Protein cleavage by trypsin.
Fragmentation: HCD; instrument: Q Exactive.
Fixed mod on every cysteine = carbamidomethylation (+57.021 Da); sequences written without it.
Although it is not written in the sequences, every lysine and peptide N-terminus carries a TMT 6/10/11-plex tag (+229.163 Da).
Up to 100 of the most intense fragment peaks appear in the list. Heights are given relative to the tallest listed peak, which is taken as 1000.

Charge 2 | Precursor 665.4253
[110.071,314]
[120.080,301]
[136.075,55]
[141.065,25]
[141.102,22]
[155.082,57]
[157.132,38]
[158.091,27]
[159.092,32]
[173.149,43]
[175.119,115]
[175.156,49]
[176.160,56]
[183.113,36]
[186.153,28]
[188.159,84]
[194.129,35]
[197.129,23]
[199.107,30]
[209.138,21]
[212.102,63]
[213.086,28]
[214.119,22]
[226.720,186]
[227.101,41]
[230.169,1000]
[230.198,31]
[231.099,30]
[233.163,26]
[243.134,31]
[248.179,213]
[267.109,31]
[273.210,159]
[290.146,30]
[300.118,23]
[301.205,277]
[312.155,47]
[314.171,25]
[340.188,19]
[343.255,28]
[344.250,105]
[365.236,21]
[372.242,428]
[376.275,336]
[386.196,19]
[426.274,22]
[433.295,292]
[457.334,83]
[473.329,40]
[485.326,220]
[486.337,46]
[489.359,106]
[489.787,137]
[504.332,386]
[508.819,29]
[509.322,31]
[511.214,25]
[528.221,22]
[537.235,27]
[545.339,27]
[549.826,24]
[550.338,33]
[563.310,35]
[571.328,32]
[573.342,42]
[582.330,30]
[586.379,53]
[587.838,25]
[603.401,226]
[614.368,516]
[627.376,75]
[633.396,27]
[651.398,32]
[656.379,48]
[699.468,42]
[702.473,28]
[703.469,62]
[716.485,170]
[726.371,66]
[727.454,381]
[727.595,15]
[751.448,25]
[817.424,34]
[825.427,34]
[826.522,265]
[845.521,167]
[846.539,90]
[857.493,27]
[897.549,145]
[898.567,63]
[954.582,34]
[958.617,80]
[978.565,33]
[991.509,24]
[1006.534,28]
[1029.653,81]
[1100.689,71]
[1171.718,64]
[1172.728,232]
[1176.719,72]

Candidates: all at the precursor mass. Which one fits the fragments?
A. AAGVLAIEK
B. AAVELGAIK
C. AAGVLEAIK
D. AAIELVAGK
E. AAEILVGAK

Answer D: AAIELVAGK. b and y ions matched in the spectrum: 6 for A, 7 for B, 7 for C, 16 for D and 12 for E.

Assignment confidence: secure, 99%
Fragment ions: 376.275: y1, 433.295: y2, 504.332: y3, 603.401: y4, 716.485: y5, 845.521: y6, 958.617: y7, 1029.653: y8, 301.205: b1, 372.242: b2, 485.326: b3, 614.368: b4, 727.454: b5, 826.522: b6, 897.549: b7, 954.582: b8, 586.379: y4-NH3, 699.468: y5-NH3, 273.210: a1, 344.250: a2, 457.334: a3, 243.134: int. IE, 314.171: int. AIE, 230.169: cleaved tag, 486.337: b3 iso1, 846.539: y6 iso1, 898.567: b7 iso1